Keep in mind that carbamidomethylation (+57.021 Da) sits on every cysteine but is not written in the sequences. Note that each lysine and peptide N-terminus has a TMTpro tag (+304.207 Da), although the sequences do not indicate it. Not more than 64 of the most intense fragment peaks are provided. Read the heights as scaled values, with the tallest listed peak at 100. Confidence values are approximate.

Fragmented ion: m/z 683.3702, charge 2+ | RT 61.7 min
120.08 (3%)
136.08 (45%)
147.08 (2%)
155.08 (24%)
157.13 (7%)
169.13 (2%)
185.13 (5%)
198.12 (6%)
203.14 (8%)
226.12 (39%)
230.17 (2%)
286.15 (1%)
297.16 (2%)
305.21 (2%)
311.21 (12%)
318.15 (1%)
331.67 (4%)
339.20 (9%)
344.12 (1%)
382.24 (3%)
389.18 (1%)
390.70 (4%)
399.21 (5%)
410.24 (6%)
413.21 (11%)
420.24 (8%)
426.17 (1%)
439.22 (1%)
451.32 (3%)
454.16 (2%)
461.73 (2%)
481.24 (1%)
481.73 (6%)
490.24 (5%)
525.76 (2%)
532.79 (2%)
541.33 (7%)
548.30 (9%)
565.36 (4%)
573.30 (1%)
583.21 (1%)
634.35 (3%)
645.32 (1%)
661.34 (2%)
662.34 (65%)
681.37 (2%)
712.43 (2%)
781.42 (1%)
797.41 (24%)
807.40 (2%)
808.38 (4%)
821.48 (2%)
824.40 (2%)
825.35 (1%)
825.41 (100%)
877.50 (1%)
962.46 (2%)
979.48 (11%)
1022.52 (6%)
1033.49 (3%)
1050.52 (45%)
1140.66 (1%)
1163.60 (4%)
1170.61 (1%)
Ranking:
  DQNYPGAIAI	99%
PTMs: only the fixed ones
Elemental formula: C55[13C]7H97N13[15N]2O19
Monoisotopic mass: 1364.7261 Da
Precursor error: -0.2 ppm
Matched intensity: 80%
Backbone bonds with an ion: 7 of 9
Source protein: Protease 1 (P15636)
Protein positions: 343-352
Protein's organism: Achromobacter lyticus
Precursor neutral mass: 1364.726 Da
Marked peaks: y_2 at 203.14 | y_6 at 541.33 | b_1 at 420.24 | b_2 at 548.30 | b_3 at 662.34 | b_4 at 825.41 | b_6 at 979.48 | b_7 at 1050.52 | b_8 at 1163.60 | y_2-H2O at 185.13 | b_3-NH3 at 645.32 | b_4-H2O at 807.40 | b_4-NH3 at 808.38 | b_6-NH3 at 962.46 | b_7-NH3 at 1033.49 | a_3 at 634.35 | a_4 at 797.41 | a_7 at 1022.52 | internal-PG at 155.08 | internal-PGA at 226.12 | internal-YPG at 318.15 | internal-PGAI at 339.20 | internal-YPGA at 389.18 | internal-PGAIA at 410.24 | immonium Y at 136.08 | cleaved tag at 305.21

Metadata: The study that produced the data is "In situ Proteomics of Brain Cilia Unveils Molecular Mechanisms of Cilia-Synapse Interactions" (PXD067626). Sampled organism(s): Mus musculus. The proteins underwent trypsin digestion. Fragmented using HCD.